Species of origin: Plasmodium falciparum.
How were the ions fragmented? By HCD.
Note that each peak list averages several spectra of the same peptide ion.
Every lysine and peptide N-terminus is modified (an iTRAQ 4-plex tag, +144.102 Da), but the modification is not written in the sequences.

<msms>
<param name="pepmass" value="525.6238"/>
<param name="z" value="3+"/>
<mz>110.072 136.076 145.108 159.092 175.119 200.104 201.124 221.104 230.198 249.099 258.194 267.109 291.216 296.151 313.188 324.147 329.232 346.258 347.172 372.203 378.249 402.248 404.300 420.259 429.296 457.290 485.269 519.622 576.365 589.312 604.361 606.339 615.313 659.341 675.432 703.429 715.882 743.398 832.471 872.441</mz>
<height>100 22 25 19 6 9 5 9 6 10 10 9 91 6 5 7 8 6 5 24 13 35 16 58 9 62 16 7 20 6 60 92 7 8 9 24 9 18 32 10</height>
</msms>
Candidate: LAQFVEHWEK - 99%
Formula: C69[13C]6H111N17[15N]2O18 | Bond coverage: 9 of 9 | Stretches of unproven order: none
Assignments: 110.072 imm(H), 145.108 cleaved tag, 159.092 imm(W), 200.104 internal-AQ, 230.198 a1, 249.099 internal-EH-H2O, 258.194 b1, 267.109 internal-EH, 291.216 y1, 296.151 internal-HW-CO, 324.147 internal-HW, 329.232 b2, 347.172 internal-AQF, 372.203 y4 2+, 402.248 y2-H2O, 420.259 y2, 429.296 a3, 457.290 b3, 485.269 b7 2+, 519.622 prec-H2O 3+, 576.365 a4, 589.312 y3-NH3, 604.361 b4, 606.339 y3, 615.313 y8-NH3 2+, 659.341 y9 2+, 675.432 a5, 703.429 b5, 743.398 y4, 832.471 b6, 872.441 y5